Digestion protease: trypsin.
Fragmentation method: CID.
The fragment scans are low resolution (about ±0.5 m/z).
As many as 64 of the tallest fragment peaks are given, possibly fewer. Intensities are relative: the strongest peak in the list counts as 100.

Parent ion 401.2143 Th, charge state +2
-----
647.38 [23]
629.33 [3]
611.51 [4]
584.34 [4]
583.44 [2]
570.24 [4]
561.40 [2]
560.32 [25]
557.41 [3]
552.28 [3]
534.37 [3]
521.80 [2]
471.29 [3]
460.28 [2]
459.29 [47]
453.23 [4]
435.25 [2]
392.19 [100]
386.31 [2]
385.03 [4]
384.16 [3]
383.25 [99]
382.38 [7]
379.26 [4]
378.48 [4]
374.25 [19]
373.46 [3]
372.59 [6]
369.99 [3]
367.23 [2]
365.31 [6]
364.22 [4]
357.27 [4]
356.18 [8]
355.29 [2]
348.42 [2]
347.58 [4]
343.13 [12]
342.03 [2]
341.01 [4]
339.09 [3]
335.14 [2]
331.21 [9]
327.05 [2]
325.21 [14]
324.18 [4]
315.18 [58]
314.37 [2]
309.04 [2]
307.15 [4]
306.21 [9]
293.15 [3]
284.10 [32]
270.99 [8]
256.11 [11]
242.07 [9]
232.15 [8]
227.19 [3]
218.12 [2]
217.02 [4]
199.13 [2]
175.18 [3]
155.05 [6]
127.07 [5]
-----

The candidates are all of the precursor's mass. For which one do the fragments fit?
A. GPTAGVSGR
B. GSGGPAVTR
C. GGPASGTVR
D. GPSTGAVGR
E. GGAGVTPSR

Option D: GPSTGAVGR. The b and y ion matches total 10 for A, 3 for B, 4 for C, 13 for D and 5 for E.

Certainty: 99%
Peaks accounted for:
127.07,a2
155.05,b2
175.18,y1
232.15,y2
242.07,b3
315.18,y7-H2O²⁺ or a4
325.21,b4-H2O
331.21,y3
343.13,b4
392.19,p-H2O²⁺
453.23,b6-H2O
459.29,y5
460.28,y5+i
471.29,b6
552.28,b7-H2O
560.32,y6
561.40,y6+i
570.24,b7
629.33,y7-H2O
647.38,y7